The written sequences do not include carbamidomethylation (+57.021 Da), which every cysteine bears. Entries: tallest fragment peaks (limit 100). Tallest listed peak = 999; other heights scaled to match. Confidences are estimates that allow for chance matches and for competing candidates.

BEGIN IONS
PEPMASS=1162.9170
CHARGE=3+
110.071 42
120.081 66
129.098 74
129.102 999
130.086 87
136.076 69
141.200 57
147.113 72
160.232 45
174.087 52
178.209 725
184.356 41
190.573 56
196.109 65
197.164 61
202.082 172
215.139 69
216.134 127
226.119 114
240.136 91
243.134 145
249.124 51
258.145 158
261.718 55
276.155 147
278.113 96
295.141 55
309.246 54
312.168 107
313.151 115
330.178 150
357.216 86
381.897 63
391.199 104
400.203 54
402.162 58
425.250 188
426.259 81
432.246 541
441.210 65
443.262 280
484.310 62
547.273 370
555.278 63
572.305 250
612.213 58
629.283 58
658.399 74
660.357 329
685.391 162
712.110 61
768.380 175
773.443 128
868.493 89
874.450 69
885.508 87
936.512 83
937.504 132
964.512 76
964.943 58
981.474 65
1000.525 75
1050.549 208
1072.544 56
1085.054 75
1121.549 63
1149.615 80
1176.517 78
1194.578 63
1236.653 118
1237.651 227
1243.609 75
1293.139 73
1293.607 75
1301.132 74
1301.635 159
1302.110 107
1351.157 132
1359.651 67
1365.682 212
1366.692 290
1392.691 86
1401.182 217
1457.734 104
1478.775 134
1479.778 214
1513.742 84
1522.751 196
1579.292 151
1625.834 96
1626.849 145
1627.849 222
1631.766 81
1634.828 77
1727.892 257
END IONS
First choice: NSKLEITVDENN(deam)SDAKTFLESVNYIIDGVEK selected as M+1 [85%]
Mods: deamidation on N12
Chemical formula: C151H241N37O57
Calculated mass: 3484.7097 Da
Matched intensity: 67%
Backbone bonds with an ion: 21 of 30
Measured neutral mass: 3485.729 Da (M+1 peak)
Stretches of unproven order: N1-S2, T7-V8, E10-N11, N12-T17, G28-V29
Explained peaks: y1 = 147.113, y2 = 276.155, y4 = 432.246, y5 = 547.273, y6 = 660.357, y7 = 773.443, y8 = 936.512, y9 = 1050.549, y10 = 1149.615, y11 = 1236.653, y12 = 1365.682, y13 = 1478.775, y14 = 1625.834, y23++ = 1301.132, y25++ = 1401.182, y26++ = 1457.734, b2 = 202.082, b3 = 330.178, b4 = 443.262, b5 = 572.305, b6 = 685.391, b8 = 885.508, b9 = 1000.525, b11 = 1243.609, y1-H2O = 129.102, y1-NH3 = 130.086, y2-H2O = 258.145, y3-H2O = 357.216, y27-NH3++ = 1513.742, b3-H2O = 312.168, b3-NH3 = 313.151, b4-H2O = 425.250, b5-NH3 = 555.278, a2 = 174.087, IT internal = 215.139, SK internal = 216.134, LE internal = 243.134, TF internal = 249.124, NY internal = 278.113, NYI internal = 391.199, KLEI internal = 484.310, immonium F = 120.081, immonium Y = 136.076, b4-H2O isotope = 426.259, y8 isotope = 937.504, y11 isotope = 1237.651, y23++ isotope = 1301.635, y12 isotope = 1366.692, y13 isotope = 1479.778, y14 isotope = 1626.849, y14 2nd isotope = 1627.849

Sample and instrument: Source species: Borreliella burgdorferi. Conditions of this sample: run type: fraction series; strain: B31-5A4; extract: total proteome, high pH reversed-phase fractionation; fraction: fraction 4.